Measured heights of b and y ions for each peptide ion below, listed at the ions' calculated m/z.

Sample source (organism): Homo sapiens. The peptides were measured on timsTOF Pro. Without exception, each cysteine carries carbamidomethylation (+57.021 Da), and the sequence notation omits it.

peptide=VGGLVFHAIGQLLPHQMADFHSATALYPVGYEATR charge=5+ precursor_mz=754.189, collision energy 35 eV
276.167 435 y2 / 327.203 190 b4 / 347.204 340 y3 / 398.203 385 y7++ / 426.271 470 b5 / 446.730 684 y8++ / 447.763 275 b9++ / 476.246 275 y4
476.274 869 b10++ / 573.340 305 b6 / 639.310 999 y5 / 696.331 839 y6 / 710.398 195 b7 / 781.436 310 b8 / 795.400 275 y7 / 892.452 280 y8
894.520 385 b9 / 951.541 165 b10 / 993.025 275 b19++ / 1079.600 180 b11 / 1192.684 110 b12 / 1402.821 155 b14 / 1411.722 145 y13

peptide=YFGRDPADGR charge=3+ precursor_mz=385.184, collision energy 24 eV
232.140 315 y2 / 347.167 254 y3 / 368.160 453 b3 / 418.204 447 y4 / 422.207 574 y8++ / 495.741 999 y9++ / 515.257 905 y5 / 630.284 287 y6
639.289 491 b5 / 786.385 105 y7

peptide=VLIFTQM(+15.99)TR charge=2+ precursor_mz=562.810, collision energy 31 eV
276.167 615 y2 / 326.244 430 b3 / 423.202 338 y3 / 652.308 999 y5 / 799.377 661 y6 / 849.454 423 b7 / 912.461 369 y7 / 950.502 538 b8

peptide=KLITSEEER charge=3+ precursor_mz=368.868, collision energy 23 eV
304.162 670 y2 / 325.143 696 y5++ / 433.204 835 y3 / 456.318 999 b4 / 562.247 809 y4 / 649.279 784 y5 / 750.326 999 y6

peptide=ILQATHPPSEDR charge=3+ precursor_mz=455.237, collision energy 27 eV
350.667 581 y6++ / 419.188 786 y3 / 426.271 645 b4 / 469.720 701 y8++ / 527.319 383 b5 / 595.296 439 b11++ / 603.273 475 y5 / 625.810 489 y11++
700.326 999 y6 / 761.430 496 b7 / 837.385 361 y7 / 938.433 482 y8 / 1009.470 645 y9

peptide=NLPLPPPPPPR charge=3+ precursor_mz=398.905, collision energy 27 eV
272.172 563 y2 / 282.169 999 y5++ / 325.187 675 b3 / 330.695 811 y6++ / 369.224 683 y3 / 379.221 555 y7++ / 438.271 743 b4 / 466.277 956 y4
535.324 666 b5 / 563.330 768 y5 / 660.383 709 y6 / 757.436 299 y7

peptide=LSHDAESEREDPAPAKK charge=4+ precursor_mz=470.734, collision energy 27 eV
275.208 449 y2 / 443.298 918 y4 / 453.209 591 b4 / 514.335 968 y5 / 524.246 224 b5 / 611.388 683 y6 / 635.271 999 b11++ / 653.289 887 b6

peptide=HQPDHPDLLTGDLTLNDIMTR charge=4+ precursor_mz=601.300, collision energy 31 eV
266.125 827 b2 / 276.167 494 y2 / 363.178 182 b3 / 375.184 510 y6++ / 407.207 999 y3 / 414.175 448 b7++ / 470.717 489 b8++ / 478.204 515 b4
482.250 203 y8++ / 520.291 677 y4 / 527.259 401 b9++ / 577.783 578 b10++ / 606.294 583 b11++ / 615.263 323 b5 / 635.318 583 y5 / 663.807 525 b12++
720.349 364 b13++ / 749.361 942 y6 / 770.873 359 b14++ / 788.424 375 y14++ / 827.343 317 b7 / 862.445 349 y7 / 940.427 411 b8 / 963.493 130 y8
1076.577 245 y9 / 1154.559 515 b10 / 1211.580 140 b11